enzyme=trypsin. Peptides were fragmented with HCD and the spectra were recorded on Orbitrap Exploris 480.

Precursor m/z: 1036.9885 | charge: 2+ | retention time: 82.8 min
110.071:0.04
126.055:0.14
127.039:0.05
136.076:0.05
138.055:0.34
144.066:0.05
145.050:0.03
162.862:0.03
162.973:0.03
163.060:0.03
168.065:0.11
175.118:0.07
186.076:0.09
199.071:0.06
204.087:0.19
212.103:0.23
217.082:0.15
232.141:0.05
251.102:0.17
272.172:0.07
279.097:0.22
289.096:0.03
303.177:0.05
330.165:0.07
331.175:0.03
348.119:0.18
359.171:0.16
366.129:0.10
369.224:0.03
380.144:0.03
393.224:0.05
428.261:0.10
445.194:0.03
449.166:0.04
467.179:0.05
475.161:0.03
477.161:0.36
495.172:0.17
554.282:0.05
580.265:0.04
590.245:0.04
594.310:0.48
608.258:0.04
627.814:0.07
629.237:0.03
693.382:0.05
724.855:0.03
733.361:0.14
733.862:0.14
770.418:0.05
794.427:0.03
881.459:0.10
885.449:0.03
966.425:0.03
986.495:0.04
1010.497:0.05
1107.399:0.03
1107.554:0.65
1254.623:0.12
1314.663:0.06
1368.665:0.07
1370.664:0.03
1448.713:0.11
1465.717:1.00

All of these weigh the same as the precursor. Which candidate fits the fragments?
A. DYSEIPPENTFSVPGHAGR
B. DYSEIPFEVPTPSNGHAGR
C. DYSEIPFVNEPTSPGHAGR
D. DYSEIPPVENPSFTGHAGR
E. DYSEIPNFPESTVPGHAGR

Choice E, DYSEIPNFPESTVPGHAGR. Matched b and y fragment ions: 12 for A, 10 for B, 11 for C, 10 for D and 20 for E.

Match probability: 0.99
Peak identities: 1465.72 = y14 | 1107.55 = y11 | 594.31 = y6 | 477.16 = b4-H2O | 212.10 = int. PN | 279.10 = b2 | 348.12 = b3-H2O | 251.10 = a2 | 495.17 = b4 | 359.17 = int. PNF | 217.08 = int. SE | 733.86 = y14^2 M+1 | 733.36 = y14^2 | 1254.62 = y12 | 366.13 = b3 | 881.46 = y9 | 175.12 = y1 | 627.81 = y12^2 | 1368.67 = y13 | 330.17 = int. SEI | 199.07 = int. SE-H2O | 693.38 = y7 | 136.08 = immonium Y | 554.28 = y11^2 | 303.18 = y3 | 1010.50 = y10 | 467.18 = a4 | 232.14 = y2 | 110.07 = immonium H | 580.27 = a5 | 608.26 = b5 | 590.25 = b5-H2O | 794.43 = y8 | 724.86 = y14-NH3^2 | 966.43 = b8 | 380.14 = int. YSE